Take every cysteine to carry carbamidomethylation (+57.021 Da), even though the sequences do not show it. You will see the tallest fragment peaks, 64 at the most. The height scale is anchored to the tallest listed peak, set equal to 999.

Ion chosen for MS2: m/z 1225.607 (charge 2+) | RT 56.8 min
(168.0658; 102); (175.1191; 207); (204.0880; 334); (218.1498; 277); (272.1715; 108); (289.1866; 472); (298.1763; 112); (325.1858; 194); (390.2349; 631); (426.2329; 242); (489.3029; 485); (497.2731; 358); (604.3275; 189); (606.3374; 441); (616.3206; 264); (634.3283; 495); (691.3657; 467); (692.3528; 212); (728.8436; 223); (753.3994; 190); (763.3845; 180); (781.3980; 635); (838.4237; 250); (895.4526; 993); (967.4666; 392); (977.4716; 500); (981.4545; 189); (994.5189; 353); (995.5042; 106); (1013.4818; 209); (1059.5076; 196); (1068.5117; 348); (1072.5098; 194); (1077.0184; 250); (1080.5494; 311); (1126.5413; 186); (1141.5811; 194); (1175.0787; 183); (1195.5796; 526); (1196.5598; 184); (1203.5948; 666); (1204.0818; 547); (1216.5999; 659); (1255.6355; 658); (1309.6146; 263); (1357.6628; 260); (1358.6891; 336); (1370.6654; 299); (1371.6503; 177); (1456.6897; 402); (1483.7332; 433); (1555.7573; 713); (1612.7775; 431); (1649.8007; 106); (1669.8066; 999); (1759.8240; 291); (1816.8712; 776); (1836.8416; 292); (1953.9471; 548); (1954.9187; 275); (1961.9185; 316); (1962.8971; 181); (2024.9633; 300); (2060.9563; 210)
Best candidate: AP[+15.9949]IQAHFGELDNFVGFSDVTAAK
Confidence in the match: 70%
Other contenders: n/a
Neutral mass: 2449.199 Da
Interpreted peaks: y2 218.15; y3 289.19; b3 298.18; y4 390.23; b4 426.23; y5 489.30; b5 497.27; y6 604.33; a6 606.34; b6-H2O 616.32; b6 634.33; y7 691.37; b13++ 728.84; a7 753.40; b7-H2O 763.38; b7 781.40; b8 838.42; y9 895.45; b9 967.47; y18++ 977.47; b18++ 981.45; y10 994.52; y20-NH3++ 1068.51; b20-H2O++ 1072.51; y20++ 1077.02; b10 1080.55; y11 1141.58; b11 1195.58; parent-H2O++ 1216.60; y12 1255.64; b12 1309.61; y13 1370.67; b13 1456.69; y14 1483.73; b14 1555.76; b15 1612.78; y16 1669.81; b16 1759.82; y17 1816.87; y18 1953.95; b18 1961.92; y19 2024.96; b19 2060.96

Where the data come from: Recorded for this sample: organism: Frankia alni; strain: ACN14a. Proteins were subjected to digestion with trypsin. MS used: Q Exactive HF.